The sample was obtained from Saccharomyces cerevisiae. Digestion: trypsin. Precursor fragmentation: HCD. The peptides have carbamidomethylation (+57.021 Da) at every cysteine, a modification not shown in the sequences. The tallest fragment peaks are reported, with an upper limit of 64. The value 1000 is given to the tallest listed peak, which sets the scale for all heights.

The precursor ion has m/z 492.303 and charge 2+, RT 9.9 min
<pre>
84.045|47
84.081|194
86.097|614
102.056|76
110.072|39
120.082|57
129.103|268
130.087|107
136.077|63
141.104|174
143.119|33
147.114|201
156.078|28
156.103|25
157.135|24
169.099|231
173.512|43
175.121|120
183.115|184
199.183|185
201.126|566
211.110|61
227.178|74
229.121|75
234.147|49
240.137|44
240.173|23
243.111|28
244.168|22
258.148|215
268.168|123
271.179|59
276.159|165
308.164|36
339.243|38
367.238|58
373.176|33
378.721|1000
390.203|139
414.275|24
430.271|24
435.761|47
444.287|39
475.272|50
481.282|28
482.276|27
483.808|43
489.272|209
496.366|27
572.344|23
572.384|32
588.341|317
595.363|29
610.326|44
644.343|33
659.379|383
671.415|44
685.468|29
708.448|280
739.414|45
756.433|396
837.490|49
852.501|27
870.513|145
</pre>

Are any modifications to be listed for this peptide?
None to report.

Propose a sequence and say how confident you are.
ILLRPDEK - 0.99

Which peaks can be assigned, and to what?
ion	m/z
immonium E-H2O	84.045
immonium K-NH3	84.081
immonium L/I	86.097
immonium E	102.056
y1-H2O	129.103
y1-NH3	130.087
y1	147.114
a2	199.183
b2	227.178
b4-NH3^2	240.173
y2-H2O	258.148
y2	276.159
y3-H2O	373.176
y7^2	435.761
LRPD internal	482.276
b4	496.366
y5	644.343
b6	708.448
y6-H2O	739.414
b7	837.490
y7-H2O	852.501
y7	870.513
Further peaks fit a co-eluting peptide: EVPAVVNEK (2+), giving b2 229.121, y3 390.203, y4 489.272, y5 588.341, y6 659.379, y7 756.433